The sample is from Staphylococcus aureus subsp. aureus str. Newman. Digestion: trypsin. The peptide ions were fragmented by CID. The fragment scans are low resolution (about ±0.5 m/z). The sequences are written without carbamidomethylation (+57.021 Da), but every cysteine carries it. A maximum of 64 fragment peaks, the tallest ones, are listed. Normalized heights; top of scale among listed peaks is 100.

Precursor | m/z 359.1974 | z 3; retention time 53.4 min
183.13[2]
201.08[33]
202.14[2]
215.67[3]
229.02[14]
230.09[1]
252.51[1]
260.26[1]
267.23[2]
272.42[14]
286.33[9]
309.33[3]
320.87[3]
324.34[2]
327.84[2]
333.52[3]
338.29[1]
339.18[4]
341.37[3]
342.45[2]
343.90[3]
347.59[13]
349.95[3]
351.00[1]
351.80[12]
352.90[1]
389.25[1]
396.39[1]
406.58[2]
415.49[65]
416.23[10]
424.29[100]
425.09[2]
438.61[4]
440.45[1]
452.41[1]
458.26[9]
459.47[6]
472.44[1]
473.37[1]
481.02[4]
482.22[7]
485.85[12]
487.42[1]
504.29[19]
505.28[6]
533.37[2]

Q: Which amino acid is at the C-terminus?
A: Lysine (K).

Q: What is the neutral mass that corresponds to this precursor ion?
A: From (m/z − 1.00728) × 3 we get 1074.570 Da.

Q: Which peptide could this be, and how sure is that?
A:
* DIQWHQIK(+8)	85%

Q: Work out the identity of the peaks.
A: 424.29 y6(2+) | 481.02 y7(2+) | 229.02 b2 | 272.42 b4(2+) | 339.18 b3-18 | 201.08 a2

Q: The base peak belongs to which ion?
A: m/z 424.29 = y6(2+); the last 6 residues (QWHQIK), charge 2+.

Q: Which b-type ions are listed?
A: b2 and b4.